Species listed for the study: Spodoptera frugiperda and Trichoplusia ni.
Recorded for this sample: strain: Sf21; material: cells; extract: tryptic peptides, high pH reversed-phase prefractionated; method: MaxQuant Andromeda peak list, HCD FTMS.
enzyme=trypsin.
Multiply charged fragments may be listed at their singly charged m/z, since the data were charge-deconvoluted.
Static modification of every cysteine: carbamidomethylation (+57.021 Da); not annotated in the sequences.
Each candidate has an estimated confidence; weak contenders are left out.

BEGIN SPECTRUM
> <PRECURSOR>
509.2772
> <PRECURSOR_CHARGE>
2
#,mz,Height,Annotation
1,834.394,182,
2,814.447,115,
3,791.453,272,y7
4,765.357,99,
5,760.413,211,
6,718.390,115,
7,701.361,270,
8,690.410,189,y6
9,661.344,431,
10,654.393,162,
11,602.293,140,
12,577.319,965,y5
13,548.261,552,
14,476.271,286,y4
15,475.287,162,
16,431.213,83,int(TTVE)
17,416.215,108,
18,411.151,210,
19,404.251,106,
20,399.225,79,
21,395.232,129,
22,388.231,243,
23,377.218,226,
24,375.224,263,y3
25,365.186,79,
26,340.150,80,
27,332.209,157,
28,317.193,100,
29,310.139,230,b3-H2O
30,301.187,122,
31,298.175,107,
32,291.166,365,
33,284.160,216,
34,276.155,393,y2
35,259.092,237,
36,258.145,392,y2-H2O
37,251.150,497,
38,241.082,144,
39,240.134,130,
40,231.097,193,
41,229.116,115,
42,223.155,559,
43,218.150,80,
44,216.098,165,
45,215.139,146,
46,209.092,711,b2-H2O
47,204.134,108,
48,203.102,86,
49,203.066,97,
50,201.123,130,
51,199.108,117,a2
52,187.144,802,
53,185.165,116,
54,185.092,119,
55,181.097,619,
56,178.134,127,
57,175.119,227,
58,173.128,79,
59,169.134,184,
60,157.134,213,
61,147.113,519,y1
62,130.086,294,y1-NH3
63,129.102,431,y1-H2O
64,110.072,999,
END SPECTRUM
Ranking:
  EPTITTVEK - 99%
Formula: C44H76N10O17; Calculated mass: 1016.5390 Da; Mass error: +0.8 ppm; Cleavages seen: 7 of 8; Observed mass: 1016.540 Da; Residues the ladder does not order: E1-P2